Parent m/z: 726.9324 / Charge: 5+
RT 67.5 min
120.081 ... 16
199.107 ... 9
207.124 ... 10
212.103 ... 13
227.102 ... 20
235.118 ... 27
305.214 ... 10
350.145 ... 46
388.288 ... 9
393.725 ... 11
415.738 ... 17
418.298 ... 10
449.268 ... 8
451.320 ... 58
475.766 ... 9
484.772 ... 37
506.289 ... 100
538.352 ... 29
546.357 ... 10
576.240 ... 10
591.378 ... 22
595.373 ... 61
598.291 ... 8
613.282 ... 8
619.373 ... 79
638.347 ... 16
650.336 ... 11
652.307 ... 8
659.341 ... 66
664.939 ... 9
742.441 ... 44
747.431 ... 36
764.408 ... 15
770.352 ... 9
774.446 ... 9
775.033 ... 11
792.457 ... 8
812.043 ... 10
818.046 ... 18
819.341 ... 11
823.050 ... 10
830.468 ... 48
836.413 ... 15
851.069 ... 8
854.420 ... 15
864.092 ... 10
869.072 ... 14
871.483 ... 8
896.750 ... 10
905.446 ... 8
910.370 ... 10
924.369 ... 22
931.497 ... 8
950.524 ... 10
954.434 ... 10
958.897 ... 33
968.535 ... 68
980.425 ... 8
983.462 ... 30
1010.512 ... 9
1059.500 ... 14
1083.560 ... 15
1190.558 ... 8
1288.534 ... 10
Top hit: (tmtpro)-SGGLQT(ph)PEC(cam)LS(ph)REGS(ph)PIPHDPEFGSK(tmtpro) [high]
Mods: a TMTpro tag on the N-terminus, phosphorylation on T6, carbamidomethylation on C9, phosphorylation on S11, phosphorylation on S15 and a TMTpro tag on K26
Backbone bonds with an ion: 13 of 25
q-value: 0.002
Organism: Homo sapiens
Order not shown by the fragments: S1-G2, T6-S15, P16-I17, P18-H19
Labelled peaks: {"120.081": "imm. F", "199.107": "internal-PE-CO", "207.124": "internal-PH-CO", "227.102": "internal-PE", "235.118": "internal-PH", "305.214": "whole tag", "350.145": "internal-PHD", "449.268": "b_2", "451.320": "y_1", "475.766": "y_6-H2O(2+)", "484.772": "y_6(2+)", "506.289": "b_3", "538.352": "y_2", "576.240": "internal-PHDPE", "591.378": "a_4", "595.373": "y_3", "619.373": "b_4", "650.336": "y_9-H2O(2+)", "659.341": "y_9(2+)", "742.441": "y_4", "747.431": "b_5", "764.408": "y_11(2+)", "830.468": "b_6-H3PO4", "871.483": "y_5", "950.524": "y_6-H2O", "968.535": "y_6", "1083.560": "y_7"}

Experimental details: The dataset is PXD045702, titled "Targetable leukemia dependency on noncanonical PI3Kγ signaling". The sample material stems from Homo sapiens. Sample details: extract: phosphopeptide enrichment (Fe-NTA). The peptides result from digestion with trypsin. Fragmentation by HCD; spectra measured on Orbitrap Fusion Lumos.